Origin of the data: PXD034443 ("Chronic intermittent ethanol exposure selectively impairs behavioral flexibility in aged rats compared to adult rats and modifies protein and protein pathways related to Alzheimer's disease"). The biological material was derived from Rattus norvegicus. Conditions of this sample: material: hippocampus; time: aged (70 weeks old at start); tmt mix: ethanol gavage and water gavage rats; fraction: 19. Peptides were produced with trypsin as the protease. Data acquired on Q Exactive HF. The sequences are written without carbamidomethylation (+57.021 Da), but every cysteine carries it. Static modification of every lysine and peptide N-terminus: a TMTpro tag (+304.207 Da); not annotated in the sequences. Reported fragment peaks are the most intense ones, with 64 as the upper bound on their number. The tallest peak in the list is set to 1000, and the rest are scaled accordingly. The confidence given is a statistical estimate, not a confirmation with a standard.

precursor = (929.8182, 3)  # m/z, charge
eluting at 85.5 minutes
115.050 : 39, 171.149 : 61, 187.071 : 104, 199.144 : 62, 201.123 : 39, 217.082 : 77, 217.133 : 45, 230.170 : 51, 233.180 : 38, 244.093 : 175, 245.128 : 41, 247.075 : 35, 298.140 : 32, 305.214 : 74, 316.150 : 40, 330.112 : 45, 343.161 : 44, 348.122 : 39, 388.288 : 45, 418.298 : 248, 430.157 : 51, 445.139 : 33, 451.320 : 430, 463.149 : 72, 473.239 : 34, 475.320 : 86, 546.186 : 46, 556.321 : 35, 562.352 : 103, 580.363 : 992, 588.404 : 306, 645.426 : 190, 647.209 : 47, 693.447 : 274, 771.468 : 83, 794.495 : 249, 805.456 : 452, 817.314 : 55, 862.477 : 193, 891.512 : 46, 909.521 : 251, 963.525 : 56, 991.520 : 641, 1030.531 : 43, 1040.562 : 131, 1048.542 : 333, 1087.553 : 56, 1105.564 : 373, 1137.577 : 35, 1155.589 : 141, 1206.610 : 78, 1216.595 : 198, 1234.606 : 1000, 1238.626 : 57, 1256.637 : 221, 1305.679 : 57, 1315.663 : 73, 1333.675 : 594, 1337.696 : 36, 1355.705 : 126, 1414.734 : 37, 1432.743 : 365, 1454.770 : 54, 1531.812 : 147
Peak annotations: 451.320 [y1], 580.363 [y2], 693.447 [y3], 794.495 [y4], 909.521 [y5], 1040.562 [y6], 1155.589 [y7], 1256.637 [y8], 1355.705 [y9], 1454.770 [y10], 418.298 [b1], 475.320 [b2], 588.404 [b3], 645.426 [b4], 805.456 [b5], 862.477 [b6], 991.520 [b7], 1048.542 [b8], 1105.564 [b9], 1234.606 [b10], 1333.675 [b11], 1432.743 [b12], 1531.812 [b13], 562.352 [y2-H2O], 891.512 [y5-H2O], 1137.577 [y7-H2O], 1238.626 [y8-H2O], 1337.696 [y9-H2O], 1030.531 [b8-H2O], 1087.553 [b9-H2O], 1216.595 [b10-H2O], 1315.663 [b11-H2O], 1414.734 [b12-H2O], 963.525 [a7], 1206.610 [a10], 1305.679 [a11], 115.050 [GG internal], 171.149 [VV-CO internal], 187.071 [GE internal], 199.144 [VV internal], 201.123 [VT internal], 217.082 [TD internal], 244.093 [GEG internal], 247.075 [DM internal], 298.140 [VTD-H2O internal], 316.150 [VTD internal], 330.112 [TDM-H2O internal], 343.161 [GGEV internal], 348.122 [TDM internal], 463.149 [TDMD internal], 305.214 [whole tag]
What it could be: {"IGLGCGEGGEVVVTDMDTIEK": "99%"}
Precursor mass error: +0.0 ppm; Backbone bonds with an ion: 20 of 20; Taxon: Rattus norvegicus; Measured neutral mass: 2786.433 Da; Stretches of unproven order: none